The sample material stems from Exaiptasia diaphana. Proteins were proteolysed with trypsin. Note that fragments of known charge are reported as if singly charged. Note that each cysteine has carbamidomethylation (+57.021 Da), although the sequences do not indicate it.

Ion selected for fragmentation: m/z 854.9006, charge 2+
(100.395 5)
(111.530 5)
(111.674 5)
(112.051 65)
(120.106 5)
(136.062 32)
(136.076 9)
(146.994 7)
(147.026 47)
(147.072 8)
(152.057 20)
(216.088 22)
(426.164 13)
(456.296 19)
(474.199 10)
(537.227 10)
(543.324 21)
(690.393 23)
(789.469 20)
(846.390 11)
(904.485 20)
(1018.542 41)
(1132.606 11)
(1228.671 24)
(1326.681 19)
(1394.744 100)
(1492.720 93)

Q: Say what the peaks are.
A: 456.296 (y4); 543.324 (y5 +S); 690.393 (y6 +F); 789.469 (y7 +V); 904.485 (y8 +D); 1018.542 (y9 +N); 1228.671 (y11 +PL); 1492.720 (y13 +PS[Phospho]); 1394.744 (y13-H3PO4); 846.390 (precursor-NH3^2)

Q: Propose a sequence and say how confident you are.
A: {"DTPS[Phospho]PLNDVFSPIAR": "good", "DT[Phospho]PSPLNDVFSPIAR": "speculative"}
Same sequence; the site is what is uncertain.

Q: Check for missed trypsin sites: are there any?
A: No site was missed.

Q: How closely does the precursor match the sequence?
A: By calculation the m/z is 854.9007, which means an error of -0.2 ppm.